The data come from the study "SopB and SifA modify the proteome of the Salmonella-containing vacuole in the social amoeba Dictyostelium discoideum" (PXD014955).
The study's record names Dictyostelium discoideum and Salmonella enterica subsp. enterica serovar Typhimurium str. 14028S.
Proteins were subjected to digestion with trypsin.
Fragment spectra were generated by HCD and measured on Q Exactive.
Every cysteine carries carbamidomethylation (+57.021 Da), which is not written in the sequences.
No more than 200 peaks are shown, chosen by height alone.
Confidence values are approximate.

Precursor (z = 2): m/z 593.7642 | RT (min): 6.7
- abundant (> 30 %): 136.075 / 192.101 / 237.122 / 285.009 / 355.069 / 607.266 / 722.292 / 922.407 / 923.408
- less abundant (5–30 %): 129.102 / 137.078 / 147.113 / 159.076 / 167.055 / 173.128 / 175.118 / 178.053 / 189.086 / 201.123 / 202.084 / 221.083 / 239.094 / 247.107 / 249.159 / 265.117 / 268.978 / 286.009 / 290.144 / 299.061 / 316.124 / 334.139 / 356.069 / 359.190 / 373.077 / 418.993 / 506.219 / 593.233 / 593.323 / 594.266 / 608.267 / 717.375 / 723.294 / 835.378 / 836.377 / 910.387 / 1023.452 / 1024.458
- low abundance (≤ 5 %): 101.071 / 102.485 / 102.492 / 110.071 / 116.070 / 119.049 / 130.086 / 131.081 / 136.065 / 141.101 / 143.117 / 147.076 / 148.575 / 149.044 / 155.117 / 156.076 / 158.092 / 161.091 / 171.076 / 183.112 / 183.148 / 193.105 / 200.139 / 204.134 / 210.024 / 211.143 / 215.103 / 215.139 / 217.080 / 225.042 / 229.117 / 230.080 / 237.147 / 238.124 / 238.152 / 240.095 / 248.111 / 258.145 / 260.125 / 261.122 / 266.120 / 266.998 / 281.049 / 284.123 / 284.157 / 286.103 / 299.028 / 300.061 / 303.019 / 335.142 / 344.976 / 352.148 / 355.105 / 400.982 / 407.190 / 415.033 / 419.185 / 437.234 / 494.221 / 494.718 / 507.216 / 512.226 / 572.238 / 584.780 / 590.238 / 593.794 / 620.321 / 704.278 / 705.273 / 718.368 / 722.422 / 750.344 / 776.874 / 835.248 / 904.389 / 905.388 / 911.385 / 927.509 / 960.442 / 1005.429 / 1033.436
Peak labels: 175.12 -> y1, 290.14 -> y2, 419.19 -> y3, 506.22 -> y4, 607.27 -> y5, 722.29 -> y6, 835.38 -> y7, 922.41 -> y8, 1023.45 -> y9, 512.23 -> y9++, 265.12 -> b2, 352.15 -> b3, 158.09 -> y1-NH3, 590.24 -> y5-NH3, 704.28 -> y6-H2O, 904.39 -> y8-H2O, 905.39 -> y8-NH3, 247.11 -> b2-H2O, 334.14 -> b3-H2O, 237.12 -> a2, 161.09 -> int TS-CO, 171.08 -> int TS-H2O, 173.13 -> int SI-CO, 183.11 -> int SI-H2O, 189.09 -> int TS, 201.12 -> int SI, 217.08 -> int DT, 229.12 -> int ID, 136.08 -> Imm-Y, 137.08 -> Imm-Y M+1, 238.12 -> a2 M+1, 248.11 -> b2-H2O M+1, 266.12 -> b2 M+1, 335.14 -> b3-H2O M+1, 608.27 -> y5 M+1, 723.29 -> y6 M+1, 836.38 -> y7 M+1, 923.41 -> y8 M+1, 1024.46 -> y9 M+1
Top hit: YTSIDTSEDR
Match confidence: almost certain, 99%
Mods: none
Precursor mass error: -0.9 ppm
Cleavages seen: 9 of 9
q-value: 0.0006
From protein: Putative phagocytic receptor 1a (phg1a, Q55FP0)
Location: 310-319
Species: Dictyostelium discoideum